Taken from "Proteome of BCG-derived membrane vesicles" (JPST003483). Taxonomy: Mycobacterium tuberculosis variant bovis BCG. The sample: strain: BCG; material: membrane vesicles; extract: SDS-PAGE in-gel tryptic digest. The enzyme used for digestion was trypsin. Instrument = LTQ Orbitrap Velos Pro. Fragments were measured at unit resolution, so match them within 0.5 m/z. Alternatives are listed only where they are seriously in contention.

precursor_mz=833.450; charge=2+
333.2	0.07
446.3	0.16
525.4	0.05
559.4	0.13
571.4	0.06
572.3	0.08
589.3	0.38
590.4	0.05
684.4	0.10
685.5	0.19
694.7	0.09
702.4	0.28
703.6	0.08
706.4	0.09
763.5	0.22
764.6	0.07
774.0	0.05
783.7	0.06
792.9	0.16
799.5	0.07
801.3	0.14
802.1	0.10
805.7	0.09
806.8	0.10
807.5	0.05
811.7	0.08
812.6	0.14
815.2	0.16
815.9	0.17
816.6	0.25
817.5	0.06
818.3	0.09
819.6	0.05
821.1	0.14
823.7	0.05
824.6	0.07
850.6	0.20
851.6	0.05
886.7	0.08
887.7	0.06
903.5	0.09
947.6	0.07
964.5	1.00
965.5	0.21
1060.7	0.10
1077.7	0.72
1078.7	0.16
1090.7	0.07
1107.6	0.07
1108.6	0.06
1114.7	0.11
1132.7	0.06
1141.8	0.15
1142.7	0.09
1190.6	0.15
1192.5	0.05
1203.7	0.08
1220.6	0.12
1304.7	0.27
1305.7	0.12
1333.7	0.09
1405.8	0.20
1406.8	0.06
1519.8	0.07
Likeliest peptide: M(ox)LTNLINSGFILE(cam)K, 85%
Formula: C74H124N18O23S
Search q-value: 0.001
Precursor neutral mass: 1664.885 Da
Residues the ladder does not order: M1-L2
Fragment assignments:
- 333.2: y2+
- 446.3: y3+
- 559.4: y4+
- 706.4: y5+
- 763.5: y6+
- 850.6: y7+
- 964.5: y8+
- 1077.7: y9+
- 1190.6: y10+
- 1304.7: y11+
- 1405.8: y12+
- 589.3: b5+
- 702.4: b6+
- 903.5: b8+
- 1107.6: b10+
- 1220.6: b11+
- 1333.7: b12+
- 1519.8: b13+
- 947.6: y8-NH3+
- 1060.7: y9-NH3+
- 571.4: b5-H2O+
- 572.3: b5-NH3+
- 684.4: b6-H2O+
- 685.5: b6-NH3+
- 799.5: b7-NH3+
- 1090.7: b10-NH3+
- 1203.7: b11-NH3+
- 824.6: precursor-H2O++
- 590.4: b5+ M+1
- 764.6: y6+ M+1
- 851.6: y7+ M+1
- 965.5: y8+ M+1
- 1078.7: y9+ M+1
- 1305.7: y11+ M+1
- 1406.8: y12+ M+1